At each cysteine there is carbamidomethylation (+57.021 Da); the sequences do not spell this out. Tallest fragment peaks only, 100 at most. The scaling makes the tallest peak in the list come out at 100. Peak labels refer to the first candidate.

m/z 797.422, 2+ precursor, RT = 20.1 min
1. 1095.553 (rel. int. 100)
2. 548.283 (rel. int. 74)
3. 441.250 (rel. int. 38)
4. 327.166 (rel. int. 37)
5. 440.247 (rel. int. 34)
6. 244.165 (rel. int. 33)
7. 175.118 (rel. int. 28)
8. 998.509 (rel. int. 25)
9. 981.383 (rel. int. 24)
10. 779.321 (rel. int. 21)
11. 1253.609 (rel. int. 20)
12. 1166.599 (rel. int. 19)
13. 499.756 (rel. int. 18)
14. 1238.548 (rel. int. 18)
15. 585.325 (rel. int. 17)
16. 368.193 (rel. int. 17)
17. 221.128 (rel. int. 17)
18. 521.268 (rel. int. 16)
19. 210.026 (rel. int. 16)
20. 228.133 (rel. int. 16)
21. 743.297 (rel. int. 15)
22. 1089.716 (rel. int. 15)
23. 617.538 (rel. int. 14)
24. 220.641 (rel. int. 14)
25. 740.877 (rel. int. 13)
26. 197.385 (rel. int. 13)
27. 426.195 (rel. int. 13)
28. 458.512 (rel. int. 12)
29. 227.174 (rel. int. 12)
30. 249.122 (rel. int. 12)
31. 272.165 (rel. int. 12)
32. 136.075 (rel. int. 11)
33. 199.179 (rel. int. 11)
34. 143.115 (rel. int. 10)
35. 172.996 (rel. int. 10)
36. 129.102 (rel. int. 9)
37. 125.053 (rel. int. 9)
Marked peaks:
175.118 y1
998.509 y8
499.756 y8^2
1095.553 y9
548.283 y9^2
1166.599 y10
1253.609 y11
740.877 y14^2
228.133 b3
143.115 a2
Ranking:
#1 LGGLSAPPWAKPEDR (prob. 0.99)
Mods: none | Chemical formula: C72H112N20O21 | Calculated mass: 1592.8311 Da | Source protein: IQ domain-containing protein N (IQCN, Q9H0B3) | Position in protein: 788-802 | Residues the ladder does not order: P8-D14

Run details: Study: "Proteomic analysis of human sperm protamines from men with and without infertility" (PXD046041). Sample from Homo sapiens. The enzyme used for digestion was trypsin. Acquisition instrument: Orbitrap Fusion Lumos.